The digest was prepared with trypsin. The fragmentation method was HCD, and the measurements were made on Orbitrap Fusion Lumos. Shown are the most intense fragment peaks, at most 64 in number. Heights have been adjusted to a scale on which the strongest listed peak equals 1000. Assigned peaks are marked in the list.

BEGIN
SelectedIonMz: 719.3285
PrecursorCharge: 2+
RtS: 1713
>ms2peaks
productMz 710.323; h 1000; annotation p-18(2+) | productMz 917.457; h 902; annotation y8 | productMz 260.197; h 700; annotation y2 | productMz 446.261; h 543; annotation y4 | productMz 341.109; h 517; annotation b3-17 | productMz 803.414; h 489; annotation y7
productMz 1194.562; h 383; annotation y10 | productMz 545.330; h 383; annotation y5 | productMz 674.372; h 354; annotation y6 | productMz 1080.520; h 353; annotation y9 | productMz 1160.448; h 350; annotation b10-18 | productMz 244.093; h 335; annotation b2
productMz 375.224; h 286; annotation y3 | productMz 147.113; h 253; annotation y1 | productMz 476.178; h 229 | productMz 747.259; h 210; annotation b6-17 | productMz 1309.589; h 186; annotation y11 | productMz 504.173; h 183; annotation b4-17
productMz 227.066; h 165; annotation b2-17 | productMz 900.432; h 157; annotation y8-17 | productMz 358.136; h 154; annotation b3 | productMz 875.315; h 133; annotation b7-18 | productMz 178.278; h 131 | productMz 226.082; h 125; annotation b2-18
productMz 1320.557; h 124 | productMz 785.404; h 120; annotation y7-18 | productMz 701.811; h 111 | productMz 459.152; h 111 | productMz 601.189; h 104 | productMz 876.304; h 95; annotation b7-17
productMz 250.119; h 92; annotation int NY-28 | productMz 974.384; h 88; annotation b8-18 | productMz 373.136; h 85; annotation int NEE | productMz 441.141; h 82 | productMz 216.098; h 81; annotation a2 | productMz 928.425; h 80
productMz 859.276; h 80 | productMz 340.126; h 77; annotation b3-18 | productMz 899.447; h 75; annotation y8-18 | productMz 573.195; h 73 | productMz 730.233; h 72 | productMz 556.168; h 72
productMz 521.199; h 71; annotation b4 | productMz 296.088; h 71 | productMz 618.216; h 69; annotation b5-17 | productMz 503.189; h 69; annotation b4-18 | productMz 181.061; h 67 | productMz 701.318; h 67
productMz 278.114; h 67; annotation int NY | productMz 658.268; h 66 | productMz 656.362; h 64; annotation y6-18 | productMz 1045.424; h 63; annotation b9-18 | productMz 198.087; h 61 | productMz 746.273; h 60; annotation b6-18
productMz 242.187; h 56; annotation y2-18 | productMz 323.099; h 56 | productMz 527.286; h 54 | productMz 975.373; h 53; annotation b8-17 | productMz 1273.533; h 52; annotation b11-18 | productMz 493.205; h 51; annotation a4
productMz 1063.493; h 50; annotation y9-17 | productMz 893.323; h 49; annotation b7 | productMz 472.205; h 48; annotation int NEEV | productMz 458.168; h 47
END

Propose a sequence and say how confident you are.
QDNYNEEVADLK
Confidence: 99%
Lower-ranked matches: none in contention

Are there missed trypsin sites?
None.

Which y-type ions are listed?
y1, y2, y3, y4, y5, y6, y7, y8, y9, y10 and y11.

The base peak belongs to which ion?
What appears at m/z 710.323 is p-18(2+), namely the whole peptide after loss of water.